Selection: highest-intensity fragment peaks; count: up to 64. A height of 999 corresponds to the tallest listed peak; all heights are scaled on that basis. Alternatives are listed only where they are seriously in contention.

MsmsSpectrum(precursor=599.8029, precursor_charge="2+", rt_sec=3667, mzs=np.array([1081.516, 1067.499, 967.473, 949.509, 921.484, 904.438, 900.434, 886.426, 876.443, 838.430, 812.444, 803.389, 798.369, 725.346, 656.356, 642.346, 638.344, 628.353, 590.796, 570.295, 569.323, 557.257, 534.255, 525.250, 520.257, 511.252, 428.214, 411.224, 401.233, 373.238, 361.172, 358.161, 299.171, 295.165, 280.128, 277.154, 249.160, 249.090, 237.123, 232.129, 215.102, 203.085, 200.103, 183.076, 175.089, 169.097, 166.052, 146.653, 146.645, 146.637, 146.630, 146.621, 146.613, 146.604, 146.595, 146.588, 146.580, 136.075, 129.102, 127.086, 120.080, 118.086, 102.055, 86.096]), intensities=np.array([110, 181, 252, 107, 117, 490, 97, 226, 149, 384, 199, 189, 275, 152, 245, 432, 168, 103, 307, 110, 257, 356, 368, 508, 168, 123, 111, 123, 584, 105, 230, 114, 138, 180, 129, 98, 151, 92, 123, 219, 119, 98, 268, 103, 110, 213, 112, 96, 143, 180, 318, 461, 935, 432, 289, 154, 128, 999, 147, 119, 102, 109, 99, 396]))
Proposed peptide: AQVEEPAIENV, 99%
PTMs: none | Formula: C51H83N13O20 | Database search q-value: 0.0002 | Organism: Homo sapiens | Order not fixed by the main ion series: A1-Q2, P6-A7
Fragment ions:
ion	m/z
y1	118.086
y2	232.129
y3	361.172
y6	642.346
y8	900.434
b2	200.103
b3	299.171
b4	428.214
b5	557.257
b7	725.346
b8	838.430
b9	967.473
b10	1081.516
y2-NH3	215.102
b2-NH3	183.076
precursor-H2O++	590.796
int(VEE)	358.161
int(EPAI)	411.224
imm L/I	86.096
imm E	102.055

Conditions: Species: Homo sapiens. Recorded for this sample: run type: fraction series; strain: SK-N-MC expressing HLA-A*02:01; material: cells; health: Ewing sarcoma; treatment: interferon gamma; dose: 100 IU/mL; time: 24 h; extract: HLA class I peptides (bb7.2 immunoprecipitation); fraction: 5. No enzymatic digestion preceded the measurement of these peptides. Acquisition details: instrument Orbitrap Fusion, fragmentation HCD.